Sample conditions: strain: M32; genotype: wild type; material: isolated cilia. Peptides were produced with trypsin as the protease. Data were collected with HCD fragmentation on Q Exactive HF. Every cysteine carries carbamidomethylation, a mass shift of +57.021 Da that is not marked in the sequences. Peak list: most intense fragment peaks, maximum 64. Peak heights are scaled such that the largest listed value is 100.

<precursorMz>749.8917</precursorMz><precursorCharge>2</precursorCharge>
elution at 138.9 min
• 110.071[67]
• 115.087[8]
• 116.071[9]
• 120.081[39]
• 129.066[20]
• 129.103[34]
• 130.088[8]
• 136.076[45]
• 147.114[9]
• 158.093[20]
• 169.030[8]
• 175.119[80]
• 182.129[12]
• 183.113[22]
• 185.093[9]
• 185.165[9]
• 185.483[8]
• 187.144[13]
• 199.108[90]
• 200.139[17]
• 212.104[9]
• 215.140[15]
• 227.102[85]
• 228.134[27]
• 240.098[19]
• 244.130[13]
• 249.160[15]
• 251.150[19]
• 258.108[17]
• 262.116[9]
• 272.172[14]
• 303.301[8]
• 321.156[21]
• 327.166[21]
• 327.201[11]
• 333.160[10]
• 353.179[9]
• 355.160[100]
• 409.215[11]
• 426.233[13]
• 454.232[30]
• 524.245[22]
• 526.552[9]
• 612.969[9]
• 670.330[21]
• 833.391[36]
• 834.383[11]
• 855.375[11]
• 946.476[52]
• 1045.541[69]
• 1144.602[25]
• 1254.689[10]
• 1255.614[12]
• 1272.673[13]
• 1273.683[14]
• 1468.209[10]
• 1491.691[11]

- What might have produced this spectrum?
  {"PEQVVLYFNAYR": 0.99}

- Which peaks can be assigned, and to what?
  imm. F: 120.08
imm. Y: 136.08
y1-NH3: 158.09
y1: 175.12
a2: 199.11
int QV-CO: 200.14
b2: 227.10
int QV: 228.13
int EQ-H2O: 240.10
int EQ: 258.11
int FN: 262.12
y2-NH3: 321.16
a3: 327.17
int QVV: 327.20
b3: 355.16
y3: 409.22
a4: 426.23
b4: 454.23
y5: 670.33
y6: 833.39
y7: 946.48
y8: 1045.54
y9: 1144.60
y10: 1272.67
y10+i: 1273.68

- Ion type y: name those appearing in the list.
  y1, y3, y5, y6, y7, y8, y9 and y10.

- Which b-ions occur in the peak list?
  b2, b3 and b4.